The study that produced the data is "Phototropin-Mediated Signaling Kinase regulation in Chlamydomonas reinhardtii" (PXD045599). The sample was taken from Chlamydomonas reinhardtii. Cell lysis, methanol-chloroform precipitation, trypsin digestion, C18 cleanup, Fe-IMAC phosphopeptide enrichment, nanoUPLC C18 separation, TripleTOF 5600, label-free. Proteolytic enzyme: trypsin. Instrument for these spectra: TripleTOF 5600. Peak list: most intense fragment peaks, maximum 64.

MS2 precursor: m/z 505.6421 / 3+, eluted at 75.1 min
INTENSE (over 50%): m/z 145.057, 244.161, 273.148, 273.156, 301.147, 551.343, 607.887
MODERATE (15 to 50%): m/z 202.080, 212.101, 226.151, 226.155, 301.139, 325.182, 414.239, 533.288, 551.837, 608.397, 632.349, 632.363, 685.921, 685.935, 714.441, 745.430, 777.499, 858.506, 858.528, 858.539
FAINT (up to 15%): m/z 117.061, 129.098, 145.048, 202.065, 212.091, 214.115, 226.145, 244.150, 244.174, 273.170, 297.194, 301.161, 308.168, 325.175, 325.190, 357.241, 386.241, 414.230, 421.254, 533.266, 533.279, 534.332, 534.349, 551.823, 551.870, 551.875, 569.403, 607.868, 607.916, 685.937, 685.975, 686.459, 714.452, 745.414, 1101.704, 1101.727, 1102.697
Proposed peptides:
- SGGVLPNIHAVLLPK (near certain)
Modifications: none | Elemental formula: C70H119N19O18 | Matched intensity: 41% | Measured neutral mass: 1513.904 Da | Specificity: one end was not made by the enzyme | Residues the ladder does not order: P6-I8, H9-A10, V11-L13, P14-K15
Marked peaks:
* 202.080 = b3
* 226.155 = y2-H2O
* 244.161 = y2
* 273.156 = a4
* 301.147 = b4
* 325.190 = int(LPN)
* 386.241 = a5
* 414.239 = b5
* 421.254 = int(IHAV)
* 551.343 = y10(2+)
* 569.403 = y5
* 607.887 = y11(2+)
* 632.349 = int(PNIHAV)
* 685.935 = y13(2+)
* 714.441 = y14(2+)
* 777.499 = y7